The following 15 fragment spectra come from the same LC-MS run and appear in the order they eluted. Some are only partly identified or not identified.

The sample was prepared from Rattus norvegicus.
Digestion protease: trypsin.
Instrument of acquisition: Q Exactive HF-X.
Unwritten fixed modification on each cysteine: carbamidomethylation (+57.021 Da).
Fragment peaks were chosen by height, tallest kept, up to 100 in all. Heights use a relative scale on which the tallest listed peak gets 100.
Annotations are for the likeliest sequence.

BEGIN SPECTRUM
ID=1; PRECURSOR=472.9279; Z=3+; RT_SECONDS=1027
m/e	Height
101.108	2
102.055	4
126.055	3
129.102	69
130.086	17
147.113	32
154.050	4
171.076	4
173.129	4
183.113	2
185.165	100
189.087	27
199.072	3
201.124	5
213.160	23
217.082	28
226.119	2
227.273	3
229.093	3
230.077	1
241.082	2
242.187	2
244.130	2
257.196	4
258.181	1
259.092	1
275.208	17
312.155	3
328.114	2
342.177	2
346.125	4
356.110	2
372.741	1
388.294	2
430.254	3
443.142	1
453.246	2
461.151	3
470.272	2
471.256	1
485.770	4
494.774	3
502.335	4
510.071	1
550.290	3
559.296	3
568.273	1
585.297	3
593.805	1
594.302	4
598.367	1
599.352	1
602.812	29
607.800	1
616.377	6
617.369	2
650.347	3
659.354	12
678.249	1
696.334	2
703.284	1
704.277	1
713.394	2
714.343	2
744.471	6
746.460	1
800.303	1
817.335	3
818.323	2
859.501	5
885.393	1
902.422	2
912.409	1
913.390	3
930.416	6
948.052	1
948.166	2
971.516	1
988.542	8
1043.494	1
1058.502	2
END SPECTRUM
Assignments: [(147.113, "y(1) +K"), (275.208, "y(2) +K"), (388.294, "y(3) +I"), (502.335, "y(4) +N"), (616.377, "y(5) +N"), (744.471, "y(6) +K"), (372.741, "y(6)²⁺"), (859.501, "y(7) +D"), (430.254, "y(7)²⁺"), (988.542, "y(8) +E"), (494.774, "y(8)²⁺"), (559.296, "y(9)²⁺ +E"), (602.812, "y(10)²⁺ +S"), (659.354, "y(11)²⁺ +L"), (213.160, "b(2) +VL"), (129.102, "y(1)-H2O"), (130.086, "y(1)-NH3"), (257.196, "y(2)-H2O"), (258.181, "y(2)-NH3"), (599.352, "y(5)-NH3"), (971.516, "y(8)-NH3"), (485.770, "y(8)-H2O²⁺"), (550.290, "y(9)-H2O²⁺"), (593.805, "y(10)-H2O²⁺"), (594.302, "y(10)-NH3²⁺"), (650.347, "y(11)-H2O²⁺"), (185.165, "a(2)"), (173.129, "internal LS-CO"), (183.113, "internal LS-H2O"), (189.087, "internal SE-CO"), (199.072, "internal SE-H2O"), (201.124, "internal LS"), (217.082, "internal SE"), (229.093, "internal NN"), (241.082, "internal EE-H2O"), (242.187, "internal IK"), (244.130, "internal DK"), (259.092, "internal EE"), (328.114, "internal SEE-H2O"), (342.177, "internal NNI"), (346.125, "internal SEE"), (461.151, "internal SEED"), (470.272, "internal KNNI"), (101.108, "Imm-K"), (102.055, "Imm-E")]
Putative peptide: VLSEEDKNNIKK
Chance of being right: 0.99
Mods: none
Mass error: -0.1 ppm
Share of listed intensity explained: 87%

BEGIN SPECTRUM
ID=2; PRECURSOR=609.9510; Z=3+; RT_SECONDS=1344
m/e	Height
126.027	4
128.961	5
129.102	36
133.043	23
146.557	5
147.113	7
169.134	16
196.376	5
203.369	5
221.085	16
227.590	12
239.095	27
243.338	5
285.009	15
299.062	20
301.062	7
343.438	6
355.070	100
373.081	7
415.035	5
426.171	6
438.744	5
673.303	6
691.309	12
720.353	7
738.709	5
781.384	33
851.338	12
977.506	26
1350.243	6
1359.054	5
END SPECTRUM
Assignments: [(147.113, "y(1) +K"), (781.384, "y(6)"), (977.506, "y(8) +PV"), (691.309, "b(6)"), (851.338, "b(7) +C"), (426.171, "b(7)²⁺"), (129.102, "y(1)-H2O"), (673.303, "b(6)-H2O"), (133.043, "Imm-C(cam)")]
Putative peptide: KTTCEACPVGYREEK
Chance of being right: 0.90
Mods: only the fixed ones
Mass error: +1.1 ppm
Share of listed intensity explained: 36%

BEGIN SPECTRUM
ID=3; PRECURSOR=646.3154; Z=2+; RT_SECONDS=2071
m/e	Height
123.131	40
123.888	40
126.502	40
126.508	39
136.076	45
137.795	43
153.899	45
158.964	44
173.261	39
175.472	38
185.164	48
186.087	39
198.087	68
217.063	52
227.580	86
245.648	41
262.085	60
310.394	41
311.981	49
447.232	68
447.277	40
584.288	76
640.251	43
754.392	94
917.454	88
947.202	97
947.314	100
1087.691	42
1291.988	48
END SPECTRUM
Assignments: [(447.232, "y(4)"), (584.288, "y(5) +H"), (754.392, "y(7) +GI"), (917.454, "y(8) +Y"), (262.085, "b(2) +M[Oxidation]N"), (198.087, "b(2)-CH4SO"), (136.076, "Imm-Y")]
Putative peptide: M[Oxidation]NLYGIHSGQR
Chance of being right: 0.99
Mods: oxidation on M1
Mass error: +1.8 ppm
Share of listed intensity explained: 31%

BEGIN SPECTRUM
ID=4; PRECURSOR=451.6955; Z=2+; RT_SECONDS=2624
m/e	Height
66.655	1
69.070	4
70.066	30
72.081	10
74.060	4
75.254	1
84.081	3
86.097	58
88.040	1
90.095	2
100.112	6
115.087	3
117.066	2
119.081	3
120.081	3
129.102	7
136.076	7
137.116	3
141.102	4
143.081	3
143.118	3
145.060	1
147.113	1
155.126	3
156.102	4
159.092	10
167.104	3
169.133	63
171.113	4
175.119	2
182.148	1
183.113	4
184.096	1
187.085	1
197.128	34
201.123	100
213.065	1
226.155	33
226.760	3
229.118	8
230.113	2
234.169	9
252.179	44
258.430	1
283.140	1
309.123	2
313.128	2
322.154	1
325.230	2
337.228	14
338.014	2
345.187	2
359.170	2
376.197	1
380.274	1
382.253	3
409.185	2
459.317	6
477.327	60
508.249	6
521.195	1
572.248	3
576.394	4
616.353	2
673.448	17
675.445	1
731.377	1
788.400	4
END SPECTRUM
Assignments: [(175.119, "y(1) +R"), (322.154, "y(2) +M[Oxidation]"), (409.185, "y(3) +S"), (572.248, "y(4) +Y"), (145.060, "b(2) +GS"), (345.187, "y(3)-CH4SO"), (508.249, "y(4)-CH4SO"), (313.128, "b(3)-H2O"), (117.066, "a(2)"), (136.076, "Imm-Y"), (159.092, "Imm-W")]
Putative peptide: GSWYSM[Oxidation]R
Chance of being right: 0.75

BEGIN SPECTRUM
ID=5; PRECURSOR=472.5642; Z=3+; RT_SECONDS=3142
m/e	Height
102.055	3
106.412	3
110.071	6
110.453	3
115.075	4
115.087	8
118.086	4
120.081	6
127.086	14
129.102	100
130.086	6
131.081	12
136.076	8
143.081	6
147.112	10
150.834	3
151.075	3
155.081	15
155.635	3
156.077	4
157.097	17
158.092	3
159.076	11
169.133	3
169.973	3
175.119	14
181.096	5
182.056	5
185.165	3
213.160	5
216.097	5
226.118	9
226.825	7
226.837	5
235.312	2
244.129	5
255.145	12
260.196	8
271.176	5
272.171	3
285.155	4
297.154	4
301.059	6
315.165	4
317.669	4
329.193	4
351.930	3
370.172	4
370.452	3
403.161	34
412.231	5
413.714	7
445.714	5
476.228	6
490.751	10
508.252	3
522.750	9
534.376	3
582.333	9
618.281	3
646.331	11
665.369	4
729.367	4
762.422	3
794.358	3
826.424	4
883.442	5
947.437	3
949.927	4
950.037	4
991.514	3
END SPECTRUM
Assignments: [(175.119, "y(1) +R"), (272.171, "y(2) +P"), (329.193, "y(3) +G"), (476.228, "y(4) +M[Oxidation]"), (646.331, "y(6) +GL"), (445.714, "y(8)²⁺ +PM[Oxidation]"), (947.437, "y(9) +G"), (522.750, "y(10)²⁺ +P"), (157.097, "b(2) +GV"), (244.129, "b(3) +S"), (315.165, "b(4) +A"), (158.092, "y(1)-NH3"), (255.145, "y(2)-NH3"), (412.231, "y(4)-CH4SO"), (582.333, "y(6)-CH4SO"), (729.367, "y(7)-CH4SO"), (826.424, "y(8)-CH4SO"), (413.714, "y(8)-CH4SO²⁺"), (883.442, "y(9)-CH4SO"), (490.751, "y(10)-CH4SO²⁺"), (226.118, "b(3)-H2O"), (297.154, "b(4)-H2O"), (508.252, "b(7)-H2O"), (129.102, "a(2)"), (127.086, "internal GP-CO"), (131.081, "internal SA-CO"), (155.081, "internal GP"), (159.076, "internal SA"), (216.097, "internal SAG")]
Putative peptide: GVSAGPGPM[Oxidation]GLM[Oxidation]GPR
Chance of being right: 0.99
Mods: oxidation on M9 and oxidation on M12
Mass error: +0.8 ppm
Share of listed intensity explained: 60%

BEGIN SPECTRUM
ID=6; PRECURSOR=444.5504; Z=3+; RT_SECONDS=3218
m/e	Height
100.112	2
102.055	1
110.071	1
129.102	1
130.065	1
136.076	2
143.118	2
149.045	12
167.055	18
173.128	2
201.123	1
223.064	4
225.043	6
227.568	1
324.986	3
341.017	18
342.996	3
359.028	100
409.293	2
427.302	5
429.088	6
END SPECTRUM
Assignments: [(201.123, "b(2) +TV"), (129.102, "y(1)-H2O"), (173.128, "a(2)"), (102.055, "Imm-E"), (110.071, "Imm-H")]
Putative peptide: TVGKEACSHSQK
Chance of being right: 0.30

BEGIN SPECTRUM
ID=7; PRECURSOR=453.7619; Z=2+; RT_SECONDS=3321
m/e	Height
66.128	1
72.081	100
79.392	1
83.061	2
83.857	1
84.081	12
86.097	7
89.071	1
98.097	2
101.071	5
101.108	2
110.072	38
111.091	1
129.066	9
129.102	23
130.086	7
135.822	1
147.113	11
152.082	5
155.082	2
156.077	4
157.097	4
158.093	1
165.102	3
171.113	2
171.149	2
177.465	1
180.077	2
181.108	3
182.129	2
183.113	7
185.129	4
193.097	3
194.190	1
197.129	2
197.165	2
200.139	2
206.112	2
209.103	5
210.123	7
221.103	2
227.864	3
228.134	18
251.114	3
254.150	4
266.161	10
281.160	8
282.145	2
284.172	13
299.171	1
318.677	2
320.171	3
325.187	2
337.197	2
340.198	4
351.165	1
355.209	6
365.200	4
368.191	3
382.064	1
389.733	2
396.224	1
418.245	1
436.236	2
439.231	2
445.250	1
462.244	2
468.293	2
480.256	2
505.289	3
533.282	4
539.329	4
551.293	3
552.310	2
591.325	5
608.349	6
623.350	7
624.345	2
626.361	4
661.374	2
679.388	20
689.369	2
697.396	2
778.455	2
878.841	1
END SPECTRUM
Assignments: [(147.113, "y(1) +K"), (608.349, "y(5)"), (679.388, "y(6) +A"), (340.198, "y(6)²⁺"), (228.134, "b(2) +NI"), (299.171, "b(3) +A"), (689.369, "b(6) +AYR"), (129.102, "y(1)-H2O"), (130.086, "y(1)-NH3"), (591.325, "y(5)-NH3"), (210.123, "b(2)-H2O"), (281.160, "b(3)-H2O"), (282.145, "b(3)-NH3"), (200.139, "a(2)"), (661.374, "a(6)"), (445.250, "prec-NH3²⁺"), (462.244, "internal AAYR"), (84.081, "Imm-K-NH3"), (86.097, "Imm-L/I"), (101.108, "Imm-K")]
Putative peptide: NIAAYRAK
Chance of being right: 0.80

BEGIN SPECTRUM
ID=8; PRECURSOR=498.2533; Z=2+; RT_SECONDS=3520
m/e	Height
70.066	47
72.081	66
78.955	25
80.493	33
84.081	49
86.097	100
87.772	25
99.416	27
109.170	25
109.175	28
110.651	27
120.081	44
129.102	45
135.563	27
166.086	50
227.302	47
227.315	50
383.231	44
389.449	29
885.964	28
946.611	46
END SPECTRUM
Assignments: no ion series assigned
Putative peptide: no peptide assigned

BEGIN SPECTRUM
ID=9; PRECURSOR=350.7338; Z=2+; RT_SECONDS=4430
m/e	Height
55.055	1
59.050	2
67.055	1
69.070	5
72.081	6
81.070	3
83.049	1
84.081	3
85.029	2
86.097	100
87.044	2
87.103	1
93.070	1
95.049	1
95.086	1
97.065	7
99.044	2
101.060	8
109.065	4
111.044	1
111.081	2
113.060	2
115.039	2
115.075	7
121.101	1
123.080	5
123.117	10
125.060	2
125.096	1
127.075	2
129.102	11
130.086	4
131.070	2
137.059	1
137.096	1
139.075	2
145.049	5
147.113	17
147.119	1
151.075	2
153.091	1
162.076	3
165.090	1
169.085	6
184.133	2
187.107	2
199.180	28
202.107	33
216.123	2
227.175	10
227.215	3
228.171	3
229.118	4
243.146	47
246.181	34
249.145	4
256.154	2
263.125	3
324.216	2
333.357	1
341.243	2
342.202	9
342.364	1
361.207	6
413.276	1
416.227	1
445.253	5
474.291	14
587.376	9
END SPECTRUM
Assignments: no ion series assigned
Putative peptide: no peptide assigned

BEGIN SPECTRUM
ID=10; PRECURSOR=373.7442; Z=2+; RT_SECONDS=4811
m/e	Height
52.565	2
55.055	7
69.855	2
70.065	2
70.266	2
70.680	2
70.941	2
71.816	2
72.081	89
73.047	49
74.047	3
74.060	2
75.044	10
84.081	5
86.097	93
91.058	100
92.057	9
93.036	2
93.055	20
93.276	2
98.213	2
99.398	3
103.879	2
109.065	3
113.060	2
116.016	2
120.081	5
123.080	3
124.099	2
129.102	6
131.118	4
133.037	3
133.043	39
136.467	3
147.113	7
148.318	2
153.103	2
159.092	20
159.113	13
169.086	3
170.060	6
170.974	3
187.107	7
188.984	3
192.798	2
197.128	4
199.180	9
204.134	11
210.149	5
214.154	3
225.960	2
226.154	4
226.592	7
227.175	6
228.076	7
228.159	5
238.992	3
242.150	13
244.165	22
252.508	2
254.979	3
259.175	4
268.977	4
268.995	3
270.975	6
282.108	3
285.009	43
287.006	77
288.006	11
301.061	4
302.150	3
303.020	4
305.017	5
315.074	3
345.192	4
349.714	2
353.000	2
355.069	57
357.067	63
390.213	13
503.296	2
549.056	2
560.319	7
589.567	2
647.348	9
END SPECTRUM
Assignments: no ion series assigned
Putative peptide: no reliable match

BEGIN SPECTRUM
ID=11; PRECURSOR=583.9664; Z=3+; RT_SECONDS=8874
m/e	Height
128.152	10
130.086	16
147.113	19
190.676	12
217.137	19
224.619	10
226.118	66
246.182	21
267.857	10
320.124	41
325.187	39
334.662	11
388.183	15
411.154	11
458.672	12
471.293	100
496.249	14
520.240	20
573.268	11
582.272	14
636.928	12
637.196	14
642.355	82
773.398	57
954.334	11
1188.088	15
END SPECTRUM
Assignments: [(147.113, "y(1) +K"), (246.182, "y(2) +V"), (471.293, "y(4) +PQ"), (642.355, "y(6) +GN"), (773.398, "y(7) +M"), (320.124, "b(3) +FGD"), (520.240, "b(5) +LS"), (130.086, "y(1)-NH3"), (226.118, "internal PQ"), (325.187, "internal PQV")]
Putative peptide: FGDLSSVSAIMGNPQVK
Chance of being right: 0.90
Mods: none
Mass error: +0.4 ppm
Share of listed intensity explained: 70%

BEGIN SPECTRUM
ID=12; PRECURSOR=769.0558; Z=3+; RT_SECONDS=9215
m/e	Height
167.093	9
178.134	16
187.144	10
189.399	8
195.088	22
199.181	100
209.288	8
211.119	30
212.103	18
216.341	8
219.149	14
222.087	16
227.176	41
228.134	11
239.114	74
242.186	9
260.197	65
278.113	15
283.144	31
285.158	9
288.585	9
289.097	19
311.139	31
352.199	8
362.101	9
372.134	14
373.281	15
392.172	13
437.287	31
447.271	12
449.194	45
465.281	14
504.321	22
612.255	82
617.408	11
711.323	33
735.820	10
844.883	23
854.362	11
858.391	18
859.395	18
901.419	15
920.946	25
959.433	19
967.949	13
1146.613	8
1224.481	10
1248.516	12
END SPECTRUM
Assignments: no ion series assigned
Putative peptide: unassigned

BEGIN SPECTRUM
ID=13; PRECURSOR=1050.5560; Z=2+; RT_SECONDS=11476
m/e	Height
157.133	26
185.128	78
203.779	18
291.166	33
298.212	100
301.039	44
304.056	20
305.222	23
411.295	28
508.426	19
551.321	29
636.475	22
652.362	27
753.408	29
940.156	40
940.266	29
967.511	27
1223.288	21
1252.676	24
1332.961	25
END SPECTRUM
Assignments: [(291.166, "y(3) +GSK"), (551.321, "y(5) +FI"), (652.362, "y(6) +T"), (753.408, "y(7) +T"), (967.511, "y(9) +DV"), (1252.676, "y(12) +SVV"), (185.128, "b(2) +AL"), (298.212, "b(3) +I"), (411.295, "b(4) +L"), (157.133, "a(2)")]
Putative peptide: ALILCGGYSVVDVTTFIGSK
Chance of being right: 0.90
Mods: only the fixed ones
Mass error: +0.1 ppm
Share of listed intensity explained: 61%

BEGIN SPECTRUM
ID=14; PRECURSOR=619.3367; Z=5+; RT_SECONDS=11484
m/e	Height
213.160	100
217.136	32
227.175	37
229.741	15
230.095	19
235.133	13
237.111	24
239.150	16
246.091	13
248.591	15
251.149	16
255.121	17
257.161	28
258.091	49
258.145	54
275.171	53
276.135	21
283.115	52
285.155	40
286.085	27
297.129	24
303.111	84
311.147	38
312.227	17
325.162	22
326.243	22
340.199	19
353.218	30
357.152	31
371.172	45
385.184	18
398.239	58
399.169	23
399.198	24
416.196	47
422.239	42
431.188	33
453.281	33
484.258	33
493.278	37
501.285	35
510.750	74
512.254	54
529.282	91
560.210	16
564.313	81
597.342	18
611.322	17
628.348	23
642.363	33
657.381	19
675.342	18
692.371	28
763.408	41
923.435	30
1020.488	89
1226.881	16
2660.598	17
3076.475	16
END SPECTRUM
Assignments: [(275.171, "y(2) +QK"), (422.239, "y(3) +F"), (493.278, "y(4) +A"), (564.313, "y(5) +A"), (692.371, "y(6) +Q"), (763.408, "y(7) +A"), (923.435, "y(8) +C"), (1020.488, "y(9) +P"), (510.750, "y(9)²⁺"), (227.175, "b(2) +LL"), (398.239, "b(4) +GN"), (529.282, "b(5) +M"), (642.363, "b(6) +I"), (257.161, "y(2)-H2O"), (258.145, "y(2)-NH3"), (675.342, "y(6)-NH3"), (512.254, "b(5)-NH3"), (501.285, "a(5)"), (213.160, "internal IV"), (230.095, "internal PC-CO"), (246.091, "internal NM"), (251.149, "internal HL"), (258.091, "internal PC"), (276.135, "internal FQ"), (285.155, "internal LGN"), (303.111, "internal GNM"), (312.227, "internal VIV"), (326.243, "internal IVI"), (416.196, "internal LGNM")]
Putative peptide: LLGNMIVIVLGHHLGKEFTPCAQAAFQK
Chance of being right: 0.90
Mods: only the fixed ones
Mass error: +0.3 ppm
Share of listed intensity explained: 64%

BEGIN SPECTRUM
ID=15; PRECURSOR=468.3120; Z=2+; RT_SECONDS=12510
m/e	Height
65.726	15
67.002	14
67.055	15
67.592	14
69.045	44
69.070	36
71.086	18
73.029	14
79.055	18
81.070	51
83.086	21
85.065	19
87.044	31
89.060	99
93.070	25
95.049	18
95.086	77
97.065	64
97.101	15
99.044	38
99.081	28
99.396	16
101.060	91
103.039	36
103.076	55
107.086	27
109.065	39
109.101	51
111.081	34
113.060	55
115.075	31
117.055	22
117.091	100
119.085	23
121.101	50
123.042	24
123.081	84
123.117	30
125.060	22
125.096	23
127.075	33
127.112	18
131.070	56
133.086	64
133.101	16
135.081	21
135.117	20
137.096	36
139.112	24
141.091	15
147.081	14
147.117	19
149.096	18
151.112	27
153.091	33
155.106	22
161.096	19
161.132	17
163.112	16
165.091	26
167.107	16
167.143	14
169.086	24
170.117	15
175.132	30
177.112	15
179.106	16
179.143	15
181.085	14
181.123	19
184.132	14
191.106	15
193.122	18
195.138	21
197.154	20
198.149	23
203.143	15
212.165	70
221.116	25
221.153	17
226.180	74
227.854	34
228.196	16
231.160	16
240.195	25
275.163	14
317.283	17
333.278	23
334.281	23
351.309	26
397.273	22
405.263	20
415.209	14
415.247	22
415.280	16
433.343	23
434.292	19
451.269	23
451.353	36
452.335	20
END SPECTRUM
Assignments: no ion series assigned
Putative peptide: unidentified